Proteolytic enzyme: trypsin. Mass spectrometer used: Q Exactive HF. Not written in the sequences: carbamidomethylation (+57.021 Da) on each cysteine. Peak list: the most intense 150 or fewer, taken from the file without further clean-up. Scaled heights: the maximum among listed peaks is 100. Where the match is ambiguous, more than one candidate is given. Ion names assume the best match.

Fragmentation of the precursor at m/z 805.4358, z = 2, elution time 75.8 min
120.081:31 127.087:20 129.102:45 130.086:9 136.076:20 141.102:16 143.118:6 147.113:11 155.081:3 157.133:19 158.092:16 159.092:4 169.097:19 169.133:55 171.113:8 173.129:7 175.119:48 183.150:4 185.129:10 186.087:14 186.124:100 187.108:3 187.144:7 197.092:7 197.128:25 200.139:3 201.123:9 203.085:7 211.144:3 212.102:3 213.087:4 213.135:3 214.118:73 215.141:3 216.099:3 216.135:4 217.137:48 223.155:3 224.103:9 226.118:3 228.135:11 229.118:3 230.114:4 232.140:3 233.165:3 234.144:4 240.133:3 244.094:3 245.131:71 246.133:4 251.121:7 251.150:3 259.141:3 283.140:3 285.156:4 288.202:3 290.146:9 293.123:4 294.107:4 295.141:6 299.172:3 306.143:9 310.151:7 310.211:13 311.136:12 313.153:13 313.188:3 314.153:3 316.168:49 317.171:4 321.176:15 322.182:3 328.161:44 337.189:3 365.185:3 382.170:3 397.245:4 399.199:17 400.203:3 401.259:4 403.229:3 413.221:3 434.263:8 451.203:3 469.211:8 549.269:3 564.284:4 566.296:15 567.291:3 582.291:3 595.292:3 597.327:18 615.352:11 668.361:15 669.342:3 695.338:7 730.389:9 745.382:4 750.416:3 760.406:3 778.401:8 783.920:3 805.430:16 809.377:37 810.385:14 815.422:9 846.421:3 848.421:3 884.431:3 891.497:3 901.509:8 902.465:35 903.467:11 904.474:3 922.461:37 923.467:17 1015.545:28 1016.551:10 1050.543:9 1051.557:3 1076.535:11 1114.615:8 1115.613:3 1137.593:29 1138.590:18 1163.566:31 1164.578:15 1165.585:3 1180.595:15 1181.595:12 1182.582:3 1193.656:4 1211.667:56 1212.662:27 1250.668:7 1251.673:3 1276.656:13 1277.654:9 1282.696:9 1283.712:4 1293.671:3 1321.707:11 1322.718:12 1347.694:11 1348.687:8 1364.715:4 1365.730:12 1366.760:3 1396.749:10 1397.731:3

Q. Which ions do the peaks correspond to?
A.
y1 +K 147.113
y2 +S 234.144
y3 +S 321.176
y4 +L 434.263
y5 +Y 597.327
y6 +A 668.361
y7 +F 815.422
y8 +S 902.465
y9 +I 1015.545
y10 +V 1114.615
y11 +P 1211.667
y12 +A 1282.696
y13 +N 1396.749
b2 +NV 214.118
b3 +N 328.161
b4 +A 399.199
y1-H2O 129.102
y1-NH3 130.086
y2-H2O 216.135
y11-H2O 1193.656
b2-NH3 197.092
b3-H2O 310.151
b3-NH3 311.136
b4-NH3 382.170
b8-NH3 778.401
a2 186.124
prec++ 805.430
internal-NAP 283.140
internal-VNA 285.156
internal-SFA 306.143
internal-PVI 310.211
internal-PVIS 397.245
internal-SFAY 469.211
internal-PVISFA 615.352
immonium F 120.081
immonium Y 136.076
y3 iso1 322.182
b4 iso1 400.203
y8 iso1 903.467
y8 iso2 904.474
y9 iso1 1016.551
y10 iso1 1115.613
y11 iso1 1212.662

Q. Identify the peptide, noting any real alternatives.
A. NVNAPVISFAYLSSK (99%)